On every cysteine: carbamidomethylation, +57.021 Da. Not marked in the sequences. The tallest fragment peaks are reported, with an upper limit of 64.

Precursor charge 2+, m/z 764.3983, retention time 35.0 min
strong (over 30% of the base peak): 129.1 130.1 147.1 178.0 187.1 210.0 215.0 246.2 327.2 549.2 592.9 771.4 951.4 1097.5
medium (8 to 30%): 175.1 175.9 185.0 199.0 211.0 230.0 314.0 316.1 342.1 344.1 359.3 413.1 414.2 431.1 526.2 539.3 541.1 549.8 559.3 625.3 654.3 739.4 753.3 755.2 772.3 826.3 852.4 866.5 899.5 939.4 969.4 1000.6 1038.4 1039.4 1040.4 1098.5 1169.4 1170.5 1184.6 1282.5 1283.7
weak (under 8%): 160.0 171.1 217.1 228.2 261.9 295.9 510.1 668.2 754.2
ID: DVESPTKPDEALVK
ID confidence: 99%
Other possibilities: -
Modified residues: none; Formula: C66H110N16O25; Calculated monoisotopic mass: 1526.7828 Da; Share of listed intensity explained: 61%; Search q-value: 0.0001; Precursor neutral mass: 1526.782 Da; Stretches of unproven order: D1-V2, P8-D9, E10-A11
Annotated peaks: 187.1 = a2, 771.4 = y7, 129.1 = y1-H2O, 147.1 = y1, 215.0 = b2, 1097.5 = y10, 592.9 = y11 2+, 951.4 = b9-H2O, 246.2 = y2, 549.2 = y10 2+, 739.4 = b7-H2O, 1169.4 = b11, 1282.5 = b12, 772.3 = y7 M+1, 344.1 = b3, 1184.6 = y11, 1000.6 = y9, 359.3 = y3, 413.1 = b4-H2O, 559.3 = y5, 969.4 = b9, 1170.5 = b11 M+1, 899.5 = y8, 431.1 = b4, 1283.7 = b12 M+1, 755.2 = prec-H2O 2+, 316.1 = a3, 342.1 = y3-NH3, 228.2 = y2-H2O, 510.1 = b5-H2O

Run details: Protein digestion was performed with trypsin. Peptide fragmentation: HCD. MS2 resolution: low (0.5 m/z tolerance).